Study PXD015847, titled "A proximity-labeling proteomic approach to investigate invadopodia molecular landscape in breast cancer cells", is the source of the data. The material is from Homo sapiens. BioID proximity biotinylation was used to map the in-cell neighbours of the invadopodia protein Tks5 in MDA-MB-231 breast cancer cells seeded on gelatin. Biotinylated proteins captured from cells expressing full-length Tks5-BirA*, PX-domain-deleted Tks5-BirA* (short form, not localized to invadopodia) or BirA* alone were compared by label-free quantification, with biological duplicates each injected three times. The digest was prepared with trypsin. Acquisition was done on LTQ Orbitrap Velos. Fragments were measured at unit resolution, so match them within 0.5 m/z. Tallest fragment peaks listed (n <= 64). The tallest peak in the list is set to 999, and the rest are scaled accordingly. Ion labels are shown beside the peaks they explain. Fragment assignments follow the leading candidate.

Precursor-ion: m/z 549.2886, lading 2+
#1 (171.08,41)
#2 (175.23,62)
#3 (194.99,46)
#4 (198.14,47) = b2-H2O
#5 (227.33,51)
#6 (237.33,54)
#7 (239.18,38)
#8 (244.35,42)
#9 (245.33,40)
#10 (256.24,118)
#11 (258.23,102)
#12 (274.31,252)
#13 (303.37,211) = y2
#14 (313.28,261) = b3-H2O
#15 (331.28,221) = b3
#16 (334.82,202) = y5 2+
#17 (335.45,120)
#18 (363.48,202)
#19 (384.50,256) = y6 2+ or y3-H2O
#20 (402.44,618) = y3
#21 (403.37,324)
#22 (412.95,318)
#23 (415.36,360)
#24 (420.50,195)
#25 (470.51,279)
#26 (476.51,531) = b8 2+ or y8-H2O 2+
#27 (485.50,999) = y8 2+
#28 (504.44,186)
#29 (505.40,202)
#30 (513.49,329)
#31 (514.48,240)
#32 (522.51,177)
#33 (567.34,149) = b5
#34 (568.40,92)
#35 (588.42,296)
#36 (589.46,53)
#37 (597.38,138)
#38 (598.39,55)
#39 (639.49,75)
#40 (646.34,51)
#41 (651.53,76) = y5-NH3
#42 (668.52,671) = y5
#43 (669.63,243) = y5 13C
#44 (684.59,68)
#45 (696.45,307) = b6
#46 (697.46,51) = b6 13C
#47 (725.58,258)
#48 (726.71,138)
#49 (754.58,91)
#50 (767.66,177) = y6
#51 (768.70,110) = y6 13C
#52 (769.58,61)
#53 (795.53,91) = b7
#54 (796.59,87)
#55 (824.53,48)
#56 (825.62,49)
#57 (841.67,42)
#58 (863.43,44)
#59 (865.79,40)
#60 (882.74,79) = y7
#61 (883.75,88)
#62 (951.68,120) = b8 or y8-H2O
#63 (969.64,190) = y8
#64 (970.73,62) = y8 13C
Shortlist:
1. [Carbamidomethyl]-ASDVHEVRK [0.90]
Modifications: carbamidomethylation on the N-terminus | Molecular formula: C45H76N16O16 | Theoretical neutral mass: 1096.5625 Da | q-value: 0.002 | Residues the ladder does not order: R8-K9